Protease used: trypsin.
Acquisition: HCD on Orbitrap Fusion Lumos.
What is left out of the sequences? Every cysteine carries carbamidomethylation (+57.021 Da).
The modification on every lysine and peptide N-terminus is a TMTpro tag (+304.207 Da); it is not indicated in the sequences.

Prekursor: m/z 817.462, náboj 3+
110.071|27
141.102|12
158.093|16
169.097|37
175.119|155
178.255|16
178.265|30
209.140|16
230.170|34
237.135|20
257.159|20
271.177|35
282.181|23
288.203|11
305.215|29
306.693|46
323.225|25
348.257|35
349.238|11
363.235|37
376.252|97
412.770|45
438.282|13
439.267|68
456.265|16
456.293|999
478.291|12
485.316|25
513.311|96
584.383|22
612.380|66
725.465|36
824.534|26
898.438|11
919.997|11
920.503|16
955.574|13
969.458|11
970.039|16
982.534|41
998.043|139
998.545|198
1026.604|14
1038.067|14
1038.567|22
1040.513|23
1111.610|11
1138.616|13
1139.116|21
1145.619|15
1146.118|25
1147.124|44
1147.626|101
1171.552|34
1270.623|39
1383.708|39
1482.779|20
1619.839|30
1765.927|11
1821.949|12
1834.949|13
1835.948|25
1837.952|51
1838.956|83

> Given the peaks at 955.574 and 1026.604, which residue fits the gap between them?
With a residue mass of 71.037, alanine (A) matches the gap of 71.030.

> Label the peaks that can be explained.
m/z 175.119: y1 +R
m/z 288.203: y2 +L
m/z 456.293: y4 +PA
m/z 982.534: y9
m/z 919.997: y17^2+
m/z 1038.067: y19^2+ +HV
m/z 376.252: b1 +A
m/z 513.311: b2 +H
m/z 257.159: b2^2+
m/z 612.380: b3 +V
m/z 306.693: b3^2+
m/z 725.465: b4 +I
m/z 363.235: b4^2+
m/z 824.534: b5 +V
m/z 412.770: b5^2+
m/z 955.574: b6 +M
m/z 478.291: b6^2+
m/z 1026.604: b7 +A
m/z 998.043: b16^2+
m/z 158.093: y1-NH3
m/z 271.177: y2-NH3
m/z 438.282: y4-H2O
m/z 439.267: y4-NH3
m/z 348.257: a1
m/z 485.316: a2
m/z 584.383: a3
m/z 141.102: internal PA-CO
m/z 169.097: internal PA
m/z 209.140: internal HV-CO
m/z 237.135: internal HV
m/z 282.181: internal PAL
m/z 110.071: immonium H
m/z 305.215: intact tag
m/z 920.503: y17^2+ isotope
m/z 998.545: b16^2+ isotope
m/z 1038.567: y19^2+ isotope

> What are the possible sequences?
AHVIVMAATNRPNSIDPALR
ID confidence: 0.99

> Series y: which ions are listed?
y1, y2, y4, y9, y17 and y19.